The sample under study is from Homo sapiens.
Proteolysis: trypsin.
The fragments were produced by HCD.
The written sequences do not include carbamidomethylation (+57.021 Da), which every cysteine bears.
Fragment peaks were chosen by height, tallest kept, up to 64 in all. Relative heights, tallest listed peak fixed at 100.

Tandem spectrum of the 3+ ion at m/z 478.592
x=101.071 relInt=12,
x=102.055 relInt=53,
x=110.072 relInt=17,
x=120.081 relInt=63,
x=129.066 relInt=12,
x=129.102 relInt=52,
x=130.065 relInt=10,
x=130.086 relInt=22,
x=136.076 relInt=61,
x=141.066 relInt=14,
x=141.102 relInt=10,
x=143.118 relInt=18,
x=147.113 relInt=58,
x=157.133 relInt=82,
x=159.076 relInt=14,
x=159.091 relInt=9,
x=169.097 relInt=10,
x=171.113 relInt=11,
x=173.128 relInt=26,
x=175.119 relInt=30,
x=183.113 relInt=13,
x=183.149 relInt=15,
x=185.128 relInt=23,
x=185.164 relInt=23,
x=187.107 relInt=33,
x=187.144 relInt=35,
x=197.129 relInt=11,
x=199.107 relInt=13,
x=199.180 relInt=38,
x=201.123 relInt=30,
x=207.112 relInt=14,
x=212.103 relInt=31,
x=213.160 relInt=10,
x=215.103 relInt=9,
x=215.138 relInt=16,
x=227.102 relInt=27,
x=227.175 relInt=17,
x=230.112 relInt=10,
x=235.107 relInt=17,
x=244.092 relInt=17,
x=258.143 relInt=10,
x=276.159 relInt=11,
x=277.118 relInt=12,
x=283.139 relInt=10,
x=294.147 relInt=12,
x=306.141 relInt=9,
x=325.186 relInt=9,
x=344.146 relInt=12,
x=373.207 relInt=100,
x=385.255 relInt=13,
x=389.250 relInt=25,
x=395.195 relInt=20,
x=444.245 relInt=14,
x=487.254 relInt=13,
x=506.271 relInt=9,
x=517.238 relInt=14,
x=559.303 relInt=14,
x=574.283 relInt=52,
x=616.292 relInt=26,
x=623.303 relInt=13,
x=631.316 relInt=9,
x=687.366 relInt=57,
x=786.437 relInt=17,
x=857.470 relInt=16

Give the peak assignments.
147.11 y1 | 276.16 y2 | 373.21 y3 | 187.11 y3^2 | 487.25 y4 | 574.28 y5 | 687.37 y6 | 786.44 y7 | 857.47 y8 | 185.13 b2 | 129.10 y1-H2O | 130.09 y1-NH3 | 258.14 y2-H2O | 325.19 b4-H2O | 157.13 a2 | 212.10 internal GTA-H2O | 230.11 internal GTA | 102.06 immonium E | 136.08 immonium Y

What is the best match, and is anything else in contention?
1. AIGTAYAVLSNPEK, 99%

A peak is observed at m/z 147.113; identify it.
Assignment for m/z 147.113: y1, i.e. the last residue (K), charge 1+.